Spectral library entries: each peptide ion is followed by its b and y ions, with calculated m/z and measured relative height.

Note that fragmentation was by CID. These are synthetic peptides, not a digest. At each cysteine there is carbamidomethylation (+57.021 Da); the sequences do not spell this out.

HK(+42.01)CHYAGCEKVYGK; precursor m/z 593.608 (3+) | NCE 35
-----
  204.134/120 y2
  234.605/20 b3^2+
  297.684/80 y5^2+
  303.134/360 b4^2+
  308.172/320 b2
  362.205/10 y6^2+
  367.198/320 y3
  384.666/659 b5^2+
  420.185/659 b6^2+
  442.221/130 y7^2+
  448.695/220 b7^2+
  466.266/170 y4
  468.202/80 b3
  470.731/230 y8^2+
  506.250/140 y9^2+
  528.711/370 b8^2+
  587.782/999 y10^2+
  605.261/689 b4
  656.311/150 y11^2+
  657.279/270 b10^2+
  706.814/470 b11^2+
  723.404/130 y6
  736.326/679 y12^2+
  768.325/160 b5
  788.345/679 b12^2+
  816.856/380 b13^2+
  821.379/629 y13^2+
  839.362/140 b6
  883.434/140 y7
  896.383/70 b7
  940.456/579 y8
  1011.493/490 y9
  1056.414/30 b8
  1174.556/90 y10
  1185.456/20 b9
-----

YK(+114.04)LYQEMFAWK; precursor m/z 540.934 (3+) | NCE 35
-----
  276.152/50 y4^2+
  333.192/160 y2
  341.673/250 y5^2+
  404.229/350 y3
  405.711/549 b5^2+
  406.208/350 b2
  470.223/579 y7^2+
  519.293/170 b3
  551.298/999 y4
  608.297/80 y9^2+
  609.287/140 b8^2+
  644.805/90 b9^2+
  682.338/779 y5
  729.366/80 y10^2+
  737.845/100 b10^2+
  810.414/130 b5
  811.381/639 y6
  939.439/210 y7
  1070.498/30 b7
-----

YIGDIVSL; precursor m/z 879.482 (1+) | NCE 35
-----
  277.155/50 b2
  318.202/10 y3
  334.176/20 b3
  431.286/80 y4
  449.203/410 b4
  546.313/20 y5
  562.287/420 b5
  603.335/80 y6
  661.356/999 b6
  716.419/90 y7
  748.388/340 b7
-----

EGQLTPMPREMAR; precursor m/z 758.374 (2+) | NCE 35
-----
  315.130/40 b3
  377.197/110 y3
  380.200/20 y6^2+
  428.214/20 b4
  494.247/170 y8^2+
  506.239/40 y4
  529.262/30 b5
  544.771/70 y9^2+
  601.313/30 y10^2+
  626.314/20 b6
  635.800/10 b11^2+
  662.340/20 y5
  665.342/50 y11^2+
  671.318/80 b12^2+
  693.853/999 y12^2+
  854.408/20 b8
  987.486/150 y8
  1010.509/40 b9
  1088.534/30 y9
  1139.551/140 b10
  1270.592/20 b11
  1341.629/130 b12
-----

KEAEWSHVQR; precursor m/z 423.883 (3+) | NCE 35
-----
  175.119/42 y1
  201.627/42 y3^2+
  270.156/208 y4^2+
  303.178/146 y2
  313.672/42 y5^2+
  402.246/312 y3
  406.712/291 y6^2+
  434.701/62 b7^2+
  458.225/42 b4
  471.233/62 y7^2+
  484.235/42 b8^2+
  506.752/624 y8^2+
  539.305/166 y4
  548.265/21 b9^2+
  571.273/999 y9^2+
  626.337/125 y5
  731.336/42 b6
  812.416/42 y6
-----

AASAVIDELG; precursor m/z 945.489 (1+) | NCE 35
-----
  400.219/30 b5
  513.303/60 b6
  546.277/30 y5
  628.330/50 b7
  645.345/20 y6
  716.383/10 y7
  757.373/400 b8
  803.415/30 y8
  870.457/999 b9
-----

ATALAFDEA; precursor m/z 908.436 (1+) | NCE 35
-----
  334.124/20 y3
  357.213/30 b4
  428.250/140 b5
  481.193/70 y4
  552.230/130 y5
  575.319/300 b6
  665.314/180 y6
  690.346/390 b7
  736.351/120 y7
  819.388/999 b8
  837.399/20 y8
-----

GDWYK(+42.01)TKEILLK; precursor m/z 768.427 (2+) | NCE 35
-----
  260.197/50 y2
  359.135/30 b3
  373.281/80 y3
  397.179/30 b6^2+
  461.227/10 b7^2+
  486.365/130 y4
  507.832/50 y8^2+
  522.198/160 b4
  525.748/20 b8^2+
  582.290/50 b9^2+
  589.363/160 y9^2+
  615.408/110 y5
  638.832/90 b10^2+
  682.403/999 y10^2+
  692.304/110 b5
  695.374/50 b11^2+
  739.916/230 y11^2+
  743.503/100 y6
  793.352/60 b6
  844.550/330 y7
  921.446/30 b7
  1014.656/260 y8
  1050.489/200 b8
  1163.573/170 b9
  1177.719/70 y9
  1276.657/220 b10
  1389.741/190 b11
-----

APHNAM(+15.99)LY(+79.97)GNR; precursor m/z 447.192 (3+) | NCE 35
-----
  169.097/20 b2
  173.595/20 y3^2+
  175.119/80 y1
  246.122/10 b5^2+
  289.162/70 y2
  295.110/60 y4^2+
  306.156/50 b3
  319.639/160 b6^2+
  346.183/879 y3
  351.652/919 y5^2+
  376.181/330 b7^2+
  420.199/480 b4
  425.170/539 y6^2+
  460.688/60 y7^2+
  491.236/150 b5
  497.696/250 b8^2+
  517.710/120 y8^2+
  526.207/20 b9^2+
  583.228/90 b10^2+
  586.239/150 y9^2+
  589.213/999 y4
  634.766/190 y10^2+
  638.271/330 b6
  702.297/340 y5
  751.356/100 b7
  849.332/10 y6
-----

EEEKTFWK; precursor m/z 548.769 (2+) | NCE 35
-----
  333.192/333 y2
  419.727/666 y6^2+
  475.716/333 b7^2+
  480.261/333 y3
  581.308/999 y4
  709.403/333 y5
  838.446/999 y6
  950.425/333 b7
-----

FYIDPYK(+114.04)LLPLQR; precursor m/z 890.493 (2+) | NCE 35
-----
  303.178/10 y2
  311.139/80 b2
  416.262/10 y3
  424.223/10 b3
  491.314/10 y7^2+
  513.314/999 y4
  539.250/80 b4
  572.846/30 y8^2+
  621.372/559 y9^2+
  626.398/310 y5
  678.885/170 y10^2+
  735.427/110 y11^2+
  739.482/290 y6
  799.366/40 b6
  816.959/20 y12^2+
  981.620/100 y7
  1041.504/90 b7
  1144.684/30 y8
  1154.588/130 b8
  1241.736/430 y9
  1267.672/470 b9
  1356.763/170 y10
  1469.848/30 y11
  1477.809/10 b11
  1605.868/30 b12
-----

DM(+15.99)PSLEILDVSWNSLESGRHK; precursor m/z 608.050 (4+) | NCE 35
-----
  263.070/20 b2
  457.246/10 y8^2+
  467.241/20 y12^3+
  505.583/20 y13^3+
  514.268/60 y9^2+
  543.278/100 y14^3+
  560.238/30 b5
  580.972/150 y15^3+
  584.326/20 y5
  650.823/290 y11^2+
  689.281/180 b6
  690.692/80 y18^3+
  700.357/280 y12^2+
  713.369/10 y6
  723.043/260 y19^3+
  757.871/999 y13^2+
  802.365/350 b7
  814.413/310 y14^2+
  870.955/60 y15^2+
  915.449/20 b8
  1030.476/80 b9
-----